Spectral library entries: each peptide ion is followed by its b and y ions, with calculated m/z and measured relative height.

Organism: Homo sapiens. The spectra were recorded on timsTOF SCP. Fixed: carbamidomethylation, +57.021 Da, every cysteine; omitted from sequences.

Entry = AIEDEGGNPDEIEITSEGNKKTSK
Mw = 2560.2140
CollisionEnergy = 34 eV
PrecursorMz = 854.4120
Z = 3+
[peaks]
{314.171, 0.18} b3
{335.193, 0.33} y3
{429.198, 0.65} b4
{463.287, 0.18} y4
{558.241, 0.49} b5
{591.382, 0.77} y5
{615.262, 0.44} b6
{661.352, 0.84} y12²⁺
{672.284, 0.30} b7
{762.447, 0.14} y7
{786.326, 0.18} b8
{888.455, 1.00} y16²⁺
{945.476, 0.71} y17²⁺
{973.987, 0.47} y18²⁺
{978.521, 0.27} y9
{1002.498, 0.76} y19²⁺
{1067.019, 0.34} y20²⁺
{1079.569, 0.42} y10
{1124.532, 0.20} y21²⁺
{1189.054, 0.59} y22²⁺
//

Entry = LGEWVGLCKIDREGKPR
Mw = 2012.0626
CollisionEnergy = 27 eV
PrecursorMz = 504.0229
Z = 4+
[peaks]
{300.155, 0.94} b3
{457.288, 0.60} y4
{485.775, 0.54} y8²⁺
{549.823, 0.10} y9²⁺
{586.331, 0.22} y5
{629.838, 0.72} y10²⁺
{686.380, 0.86} y11²⁺
{714.891, 0.79} y12²⁺
{764.425, 1.00} y13²⁺
{857.459, 0.36} y7
{857.464, 0.51} y14²⁺
//

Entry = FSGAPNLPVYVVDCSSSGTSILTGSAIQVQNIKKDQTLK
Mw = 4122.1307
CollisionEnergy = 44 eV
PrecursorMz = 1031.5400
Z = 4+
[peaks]
{260.197, 0.45} y2
{292.129, 0.72} b3
{361.245, 0.50} y3
{363.166, 0.72} b4
{489.303, 0.35} y4
{544.327, 0.58} y9²⁺
{574.262, 0.62} b6
{604.330, 0.53} y5
{608.356, 0.50} y10²⁺
{687.346, 0.57} b7
{721.920, 1.00} y12²⁺
{732.425, 0.47} y6
{778.462, 0.24} y13²⁺
{784.399, 0.59} b8
{813.981, 0.36} y14²⁺
{860.520, 0.34} y7
{883.467, 0.40} b9
{886.007, 0.62} y16²⁺
{936.531, 0.10} y17²⁺
{993.073, 0.43} y18²⁺
{1046.531, 0.27} b10
{1145.599, 0.41} b11
{1215.706, 0.29} y10
//

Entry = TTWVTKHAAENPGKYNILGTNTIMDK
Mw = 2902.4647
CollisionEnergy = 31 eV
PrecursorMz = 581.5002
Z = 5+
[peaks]
{253.636, 0.67} y4²⁺
{262.140, 0.75} y2
{361.181, 0.34} y6²⁺
{389.182, 0.60} b3
{393.180, 0.47} y3
{463.248, 0.46} b8²⁺
{498.767, 0.68} b9²⁺
{506.264, 0.59} y4
{563.288, 0.86} b10²⁺
{589.298, 0.38} b5
{607.312, 0.73} y5
{697.347, 0.80} b13²⁺
{717.393, 0.43} b6
{721.355, 0.55} y6
{761.394, 0.10} b14²⁺
{854.452, 1.00} b7
{879.424, 0.56} y8
{992.508, 0.53} y9
{1239.612, 0.52} b11
//

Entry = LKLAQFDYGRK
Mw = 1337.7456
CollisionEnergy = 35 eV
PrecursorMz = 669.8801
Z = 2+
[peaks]
{242.186, 0.63} b2
{355.270, 0.61} b3
{426.307, 0.60} b4
{523.299, 1.00} y4
{554.366, 0.76} b5
{701.434, 0.61} b6
{785.394, 0.51} y6
{913.453, 0.42} y7
{984.490, 0.43} y8
{1097.574, 0.28} y9
//

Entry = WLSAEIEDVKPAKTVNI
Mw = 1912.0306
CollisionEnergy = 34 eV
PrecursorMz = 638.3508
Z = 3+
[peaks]
{246.145, 0.62} y2
{300.171, 0.44} b2
{345.213, 0.69} y3
{371.727, 0.54} y7²⁺
{387.203, 0.47} b3
{435.774, 0.45} y8²⁺
{458.240, 0.55} b4
{574.356, 0.42} y5
{587.282, 0.49} b5
{607.343, 0.21} y11²⁺
{663.885, 0.37} y12²⁺
{670.348, 1.00} b12²⁺
{700.366, 0.35} b6
{728.406, 0.57} y13²⁺
{742.446, 0.74} y7
{763.925, 0.60} y14²⁺
{807.441, 0.93} y15²⁺
{863.983, 0.89} y16²⁺
{870.541, 0.43} y8
{944.436, 0.61} b8
{1084.636, 0.27} y10
{1213.679, 0.10} y11
//